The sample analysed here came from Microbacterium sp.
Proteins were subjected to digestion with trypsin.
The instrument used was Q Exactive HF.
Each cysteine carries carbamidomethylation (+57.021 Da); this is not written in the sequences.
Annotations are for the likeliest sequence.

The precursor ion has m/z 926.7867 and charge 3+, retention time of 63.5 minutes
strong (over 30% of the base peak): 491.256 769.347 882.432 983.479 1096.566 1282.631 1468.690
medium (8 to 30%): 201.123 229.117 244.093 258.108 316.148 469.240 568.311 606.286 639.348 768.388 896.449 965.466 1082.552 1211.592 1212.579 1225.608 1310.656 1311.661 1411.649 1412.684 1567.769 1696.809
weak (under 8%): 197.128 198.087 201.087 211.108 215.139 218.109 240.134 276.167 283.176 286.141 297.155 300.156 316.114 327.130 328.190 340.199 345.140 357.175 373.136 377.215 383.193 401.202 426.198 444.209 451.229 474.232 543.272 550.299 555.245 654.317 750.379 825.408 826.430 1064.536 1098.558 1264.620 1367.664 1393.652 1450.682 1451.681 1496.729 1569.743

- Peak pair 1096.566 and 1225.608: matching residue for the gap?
  Measured gap 129.042 versus residue mass 129.043: a match to glutamate (E).

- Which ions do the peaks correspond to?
  y2 +TR	276.167
y3 +T	377.215
y4 +N	491.256
y5 +D	606.286
y6 +Y	769.347
y7 +I	882.432
y9 +LT	1096.566
y10 +E	1225.608
y11 +G	1282.631
y13 +GE	1468.690
y14 +V	1567.769
y15 +E	1696.809
b4	340.199
b5 +E	469.240
b6 +V	568.311
b7 +A	639.348
b8 +E	768.388
b9 +G	825.408
b10 +A	896.449
b11 +S	983.479
b12 +V	1082.552
b13 +E	1211.592
b14 +V	1310.656
b15 +G	1367.664
b16 +E	1496.729
y4-NH3	474.232
y11-H2O	1264.620
y12-H2O	1393.652
y13-H2O	1450.682
y13-NH3	1451.681
b5-H2O	451.229
b6-H2O	550.299
b8-H2O	750.379
b11-H2O	965.466
b12-H2O	1064.536
int LT-H2O	197.128
int AE	201.087
int EV-CO	201.123
int EV-H2O	211.108
int LT	215.139
int EV	229.117
int GEG	244.093
int AEG	258.108
int PGK	283.176
int EVG	286.141
int EVA	300.156
int EGE	316.114
int SVE	316.148
int EGAS	345.140
int VAEG	357.175
int GEGE	373.136
int GELT	401.202
b14 isotope	1311.661

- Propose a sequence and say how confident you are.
    GPGKEVAEGASVEVGEGELTIYDNTTR (confidence 99%)

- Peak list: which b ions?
  b4, b5, b6, b7, b8, b9, b10, b11, b12, b13, b14, b15 and b16.

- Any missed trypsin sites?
  1 skipped, after K4.

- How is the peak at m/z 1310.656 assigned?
  m/z 1310.656 is identified as b14, representing the first 14 residues (GPGKEVAEGASVEV), charge 1+.